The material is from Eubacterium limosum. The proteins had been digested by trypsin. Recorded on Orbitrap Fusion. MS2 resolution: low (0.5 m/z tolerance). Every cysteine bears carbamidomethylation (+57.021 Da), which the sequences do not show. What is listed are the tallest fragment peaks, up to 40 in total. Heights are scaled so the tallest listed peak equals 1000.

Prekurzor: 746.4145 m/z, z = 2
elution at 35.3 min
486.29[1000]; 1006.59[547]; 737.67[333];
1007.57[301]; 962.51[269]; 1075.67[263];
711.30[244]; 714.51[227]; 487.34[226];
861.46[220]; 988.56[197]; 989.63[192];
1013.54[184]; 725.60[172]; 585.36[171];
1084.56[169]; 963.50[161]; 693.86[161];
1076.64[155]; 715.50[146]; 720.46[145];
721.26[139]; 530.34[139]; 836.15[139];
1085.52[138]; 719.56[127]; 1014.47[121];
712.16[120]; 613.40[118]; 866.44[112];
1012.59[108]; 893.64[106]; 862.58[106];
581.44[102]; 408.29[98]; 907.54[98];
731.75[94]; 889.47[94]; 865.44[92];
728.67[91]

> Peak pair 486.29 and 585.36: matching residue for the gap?
The gap is 99.07, which matches valine (V), residue mass 99.07.

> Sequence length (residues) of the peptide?
Its length is 13 residues.

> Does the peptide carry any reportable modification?
None.

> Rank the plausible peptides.
FGLVLTFEVPNQK, probability 0.99

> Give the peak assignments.
y4 at 486.29 | y5 at 585.36 | y6 at 714.51 | y7 at 861.46 | y8 at 962.51 | y9 at 1075.67 | b5 at 530.34 | b8 at 907.54 | b9 at 1006.59 | b6-H2O at 613.40 | b8-H2O at 889.47 | b9-H2O at 988.56 | precursor-H2O²⁺ at 737.67 | y4 isotope at 487.34 | y7 isotope at 862.58 | y8 isotope at 963.50 | b9 isotope at 1007.57 | y9 isotope at 1076.64